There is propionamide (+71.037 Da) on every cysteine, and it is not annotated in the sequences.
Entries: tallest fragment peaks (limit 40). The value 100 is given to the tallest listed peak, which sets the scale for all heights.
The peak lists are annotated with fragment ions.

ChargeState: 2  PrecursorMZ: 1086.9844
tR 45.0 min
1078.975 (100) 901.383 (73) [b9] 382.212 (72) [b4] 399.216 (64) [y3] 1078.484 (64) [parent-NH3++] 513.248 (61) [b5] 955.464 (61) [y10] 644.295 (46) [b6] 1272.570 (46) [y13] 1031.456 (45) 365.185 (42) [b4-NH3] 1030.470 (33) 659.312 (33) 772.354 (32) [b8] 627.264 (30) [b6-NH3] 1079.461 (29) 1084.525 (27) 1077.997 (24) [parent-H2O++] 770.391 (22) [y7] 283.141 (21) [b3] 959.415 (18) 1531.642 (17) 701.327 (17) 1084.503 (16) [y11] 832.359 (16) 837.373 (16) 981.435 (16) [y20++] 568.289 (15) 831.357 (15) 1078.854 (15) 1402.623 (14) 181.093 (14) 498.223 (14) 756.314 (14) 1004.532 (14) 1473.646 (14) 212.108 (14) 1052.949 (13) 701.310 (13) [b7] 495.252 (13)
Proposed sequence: NPAVMMGAEGMEGGASGNLHSR
Posterior probability: 99%
Modifications: none; Precursor error: +1.5 ppm; Matched intensity: 58%; Bond coverage: 12 of 21; Measured neutral mass: 2171.954 Da; Order taken from the database: N1-P2, G10-M11, G13-A15, S16-L19, H20-R22

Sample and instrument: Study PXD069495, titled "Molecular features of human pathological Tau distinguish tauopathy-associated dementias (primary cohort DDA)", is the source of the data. Organism(s): Homo sapiens. Conditions of this sample: material: cerebral cortex; clinical group: Alzheimer disease; extract: sarkosyl-insoluble fraction. The digest was prepared with trypsin. The instrument in this experiment was timsTOF Pro.